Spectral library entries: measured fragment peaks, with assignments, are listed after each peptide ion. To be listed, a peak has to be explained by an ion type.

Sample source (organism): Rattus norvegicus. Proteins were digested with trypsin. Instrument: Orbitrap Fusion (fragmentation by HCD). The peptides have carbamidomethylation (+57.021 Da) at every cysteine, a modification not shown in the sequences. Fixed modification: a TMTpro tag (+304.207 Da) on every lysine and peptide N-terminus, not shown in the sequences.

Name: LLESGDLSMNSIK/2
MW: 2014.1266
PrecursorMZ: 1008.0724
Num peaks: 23
201.123 50 internal LS
305.215 477 whole tag
390.304 459 a1
418.299 999 b1
451.320 880 y1
503.387 53 a2
531.383 273 b2
564.405 190 y2
632.431 60 a3
651.438 177 y3
660.425 258 b3
747.456 95 b4
765.479 195 y4
804.480 65 b5
896.517 68 y5
919.506 509 b6
983.549 92 y6
1032.587 134 b7
1096.632 75 y7
1101.608 94 b8-H2O
1119.618 100 b8
1232.648 55 b9-H2O
1364.701 85 b10
Certainty: 0.99

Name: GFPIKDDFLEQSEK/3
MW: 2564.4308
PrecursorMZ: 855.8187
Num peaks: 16
120.081 240 imm F
305.215 590 whole tag
362.236 826 b1
451.320 999 y1
481.309 466 a2
509.305 675 b2
562.351 138 y2-H2O
580.363 227 y2
667.396 507 y3
691.402 422 b7++
719.442 205 b4
778.429 137 y4-NH3
795.453 172 y4
873.502 126 internal PIKDD
924.495 258 y5
1037.578 119 y6
Certainty: 0.99